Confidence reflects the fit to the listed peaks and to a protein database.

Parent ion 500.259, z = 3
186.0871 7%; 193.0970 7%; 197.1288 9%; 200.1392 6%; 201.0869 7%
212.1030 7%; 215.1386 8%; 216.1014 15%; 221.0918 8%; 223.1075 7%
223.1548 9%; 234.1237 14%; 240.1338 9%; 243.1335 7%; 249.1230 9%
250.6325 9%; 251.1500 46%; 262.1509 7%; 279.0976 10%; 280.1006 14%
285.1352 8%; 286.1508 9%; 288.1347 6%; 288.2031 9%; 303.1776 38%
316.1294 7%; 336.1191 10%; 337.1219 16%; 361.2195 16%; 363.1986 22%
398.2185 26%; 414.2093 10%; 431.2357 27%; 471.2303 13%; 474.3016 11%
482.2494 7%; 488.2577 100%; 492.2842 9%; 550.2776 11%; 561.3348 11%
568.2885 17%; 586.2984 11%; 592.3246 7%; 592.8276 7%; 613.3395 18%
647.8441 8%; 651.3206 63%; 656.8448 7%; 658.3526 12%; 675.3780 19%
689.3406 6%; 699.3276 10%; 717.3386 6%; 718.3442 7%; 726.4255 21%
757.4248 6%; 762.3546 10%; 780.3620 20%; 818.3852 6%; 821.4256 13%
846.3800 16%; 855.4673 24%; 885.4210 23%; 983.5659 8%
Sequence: WEAEKELIHTSR (0.99)
Formula: C66H103N19O21 | Organism: Chlorobaculum tepidum
Peak assignments:
- 250.6325: y4^2
- 262.1509: y2
- 288.1347: a2
- 316.1294: b2
- 363.1986: y3
- 482.2494: y4-H2O
- 492.2842: y8^2
- 592.3246: y10^2
- 592.8276: y10^2 M+1
- 613.3395: y5
- 647.8441: y11-H2O^2
- 656.8448: y11^2
- 726.4255: y6
- 855.4673: y7
- 983.5659: y8

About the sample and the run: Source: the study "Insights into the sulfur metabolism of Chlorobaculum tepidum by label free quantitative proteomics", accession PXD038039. The biological source of the sample is Chlorobaculum tepidum TLS. Proteins were proteolysed with trypsin. Precursors were fragmented using HCD.